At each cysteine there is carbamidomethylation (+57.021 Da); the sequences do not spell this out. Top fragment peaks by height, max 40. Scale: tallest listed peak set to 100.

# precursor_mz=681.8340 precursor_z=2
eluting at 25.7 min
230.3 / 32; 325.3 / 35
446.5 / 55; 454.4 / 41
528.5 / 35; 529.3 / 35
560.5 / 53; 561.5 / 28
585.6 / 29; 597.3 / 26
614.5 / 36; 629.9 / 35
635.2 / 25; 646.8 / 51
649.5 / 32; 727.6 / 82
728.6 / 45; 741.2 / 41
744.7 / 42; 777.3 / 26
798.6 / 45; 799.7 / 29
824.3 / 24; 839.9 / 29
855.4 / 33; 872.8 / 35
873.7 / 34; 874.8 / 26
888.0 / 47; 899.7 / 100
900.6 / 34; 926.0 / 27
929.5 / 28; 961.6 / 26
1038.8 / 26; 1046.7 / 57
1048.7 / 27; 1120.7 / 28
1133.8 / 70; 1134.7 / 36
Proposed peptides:
  NDSFTACIELGK[Label:13C(6)15N(2)]: almost certain
Monoisotopic mass: 1361.6377 Da
Mass error: +11.6 ppm
Bonds covered: 7 of 11
Organism: Mus musculus
Measured neutral mass: 1361.653 Da
Identified fragments:
  325.3 y(3)
  454.4 y(4)
  727.6 y(6)
  798.6 y(7)
  899.7 y(8)
  1046.7 y(9)
  1133.8 y(10)
  230.3 b(2)
  1038.8 b(9)
  728.6 y(6) isotope
  799.7 y(7) isotope
  900.6 y(8) isotope
  1134.7 y(10) isotope

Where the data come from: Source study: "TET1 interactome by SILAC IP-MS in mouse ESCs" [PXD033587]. Taxonomy: Mus musculus. The sample: material: embryonic stem cells; silac mix: empty vector IP (light) vs Tet1 FLAG IP (heavy). The proteins underwent trypsin digestion. MS instrument: LTQ Orbitrap Velos | fragmentation: CID. MS2 resolution: low (0.5 m/z tolerance).